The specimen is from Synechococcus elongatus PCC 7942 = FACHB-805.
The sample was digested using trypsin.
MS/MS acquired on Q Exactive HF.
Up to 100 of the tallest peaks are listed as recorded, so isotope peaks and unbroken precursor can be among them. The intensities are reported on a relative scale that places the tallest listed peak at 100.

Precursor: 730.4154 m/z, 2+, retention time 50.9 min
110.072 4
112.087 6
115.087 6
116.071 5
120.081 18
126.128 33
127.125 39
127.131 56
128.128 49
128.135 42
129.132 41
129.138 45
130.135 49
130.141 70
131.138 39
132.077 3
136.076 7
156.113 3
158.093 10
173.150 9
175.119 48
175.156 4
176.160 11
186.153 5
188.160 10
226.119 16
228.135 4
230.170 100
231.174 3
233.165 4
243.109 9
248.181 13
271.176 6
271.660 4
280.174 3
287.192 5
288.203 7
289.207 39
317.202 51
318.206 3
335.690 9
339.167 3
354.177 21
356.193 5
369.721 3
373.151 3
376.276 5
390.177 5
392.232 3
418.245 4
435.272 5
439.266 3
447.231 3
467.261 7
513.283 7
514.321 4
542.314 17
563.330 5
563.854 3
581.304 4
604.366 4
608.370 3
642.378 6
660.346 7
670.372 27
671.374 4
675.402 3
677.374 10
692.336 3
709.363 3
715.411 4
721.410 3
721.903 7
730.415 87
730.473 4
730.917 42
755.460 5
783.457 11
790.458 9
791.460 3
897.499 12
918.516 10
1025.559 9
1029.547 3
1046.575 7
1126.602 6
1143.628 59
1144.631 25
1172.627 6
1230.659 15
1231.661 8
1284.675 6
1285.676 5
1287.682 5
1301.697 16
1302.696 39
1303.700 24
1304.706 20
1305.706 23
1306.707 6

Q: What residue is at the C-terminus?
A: That is arginine (R).

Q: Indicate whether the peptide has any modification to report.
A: Yes, the peptide is modified: a TMT 6/10/11-plex tag on the N-terminus.

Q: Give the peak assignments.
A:
- y1, 175.119
- y2, 288.203
- y3, 435.272
- y4, 563.330
- y5, 677.374
- y6, 790.458
- y7, 918.516
- y8, 1046.575
- y9, 1143.628
- b1, 317.202
- b3, 542.314
- b4, 670.372
- b5, 783.457
- b6, 897.499
- b7, 1025.559
- b8, 1172.627
- y1-NH3, 158.093
- y2-NH3, 271.176
- y3-NH3, 418.245
- y5-NH3, 660.346
- y8-NH3, 1029.547
- y9-NH3, 1126.602
- a1, 289.207
- a3, 514.321
- a4, 642.378
- a5, 755.460
- a8, 1144.631
- precursor-H2O++, 721.410
- precursor-NH3++, 721.903
- precursor++, 730.415
- int PQ, 226.119
- int IN, 228.135
- int NQ, 243.109
- int PQQ, 354.177
- int QIN, 356.193
- int NQF, 390.177
- int PQQI, 467.261
- int PQQIN, 581.304
- int PQQINQ, 709.363
- immonium R-NH3, 112.087
- immonium F, 120.081
- cleaved tag, 230.170
- reporter, 126.128
- reporter, 127.125
- reporter, 127.131
- reporter, 128.128
- reporter, 128.135
- reporter, 129.132
- reporter, 129.138
- reporter, 130.135
- reporter, 130.141
- reporter, 131.138
- cleaved tag isotope, 231.174
- b1 isotope, 318.206
- b4 isotope, 671.374
- precursor++ isotope, 730.917
- y6 isotope, 791.460

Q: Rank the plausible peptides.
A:
#1 [TMT6plex]-SPQQINQFLR (99%)

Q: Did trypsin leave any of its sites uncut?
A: No.